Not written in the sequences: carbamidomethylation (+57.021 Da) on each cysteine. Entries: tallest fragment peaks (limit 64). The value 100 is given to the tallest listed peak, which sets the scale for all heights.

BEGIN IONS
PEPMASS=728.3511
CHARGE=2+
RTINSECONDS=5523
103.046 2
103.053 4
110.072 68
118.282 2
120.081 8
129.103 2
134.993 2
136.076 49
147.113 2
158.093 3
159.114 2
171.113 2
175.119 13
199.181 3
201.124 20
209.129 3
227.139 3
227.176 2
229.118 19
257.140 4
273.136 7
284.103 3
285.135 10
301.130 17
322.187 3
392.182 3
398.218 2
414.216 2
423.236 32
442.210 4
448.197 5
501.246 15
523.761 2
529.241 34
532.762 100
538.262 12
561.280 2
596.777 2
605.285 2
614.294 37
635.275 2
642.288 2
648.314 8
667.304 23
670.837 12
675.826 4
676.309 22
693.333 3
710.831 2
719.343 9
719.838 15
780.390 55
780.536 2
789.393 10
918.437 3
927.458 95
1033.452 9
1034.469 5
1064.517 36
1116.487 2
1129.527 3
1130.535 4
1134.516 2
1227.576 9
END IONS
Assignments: 532.762: y(8)++ | 927.458: y(7) | 110.072: H immonium | 780.390: y(6) | 136.076: Y immonium | 614.294: y(9)++ | 1064.517: y(8) | 529.241: b(4) | 423.236: y(3) | 667.304: y(5) | 676.309: b(5) | 201.124: a(2) | 229.118: b(2) | 301.130: int. YH | 501.246: a(4) | 719.838: prec-NH3++ | 175.119: y(1) | 538.262: y(4) | 670.837: y(10)++ | 285.135: int. HF | 789.393: b(6) | 719.343: prec-H2O++ | 1227.576: y(9) | 120.081: F immonium | 648.314: a(5) | 273.136: int. YH-CO | 448.197: int. YHF | 257.140: int. HF-CO | 918.437: b(7) | 322.187: y(2) | 158.093: y(1)-NH3 | 392.182: b(3) | 561.280: int. LYHF | 398.218: int. HFI | 523.761: y(8)-H2O++ | 605.285: y(9)-H2O++ | 1134.516: b(9) | 414.216: int. LYH
Best candidate: DLYHFIEDTFR, 99%
Modified residues: none
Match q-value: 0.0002
Protein: Aexr-3 (WBGene00118261, A0A2A6CZR8)
Position in protein: 505-515
Precursor neutral mass: 1454.688 Da

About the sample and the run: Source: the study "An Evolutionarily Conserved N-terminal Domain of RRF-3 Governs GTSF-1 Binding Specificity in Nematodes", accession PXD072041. Organisms in this study: Caenorhabditis briggsae and Pristionchus pacificus. The sample: material: whole animals (gravid adults); genotype: wild type; treatment: IgG control (rabbit IgG); time: adult; extract: immunoprecipitation. The proteins had been digested by trypsin. MS/MS on Q Exactive Plus, fragmentation by HCD.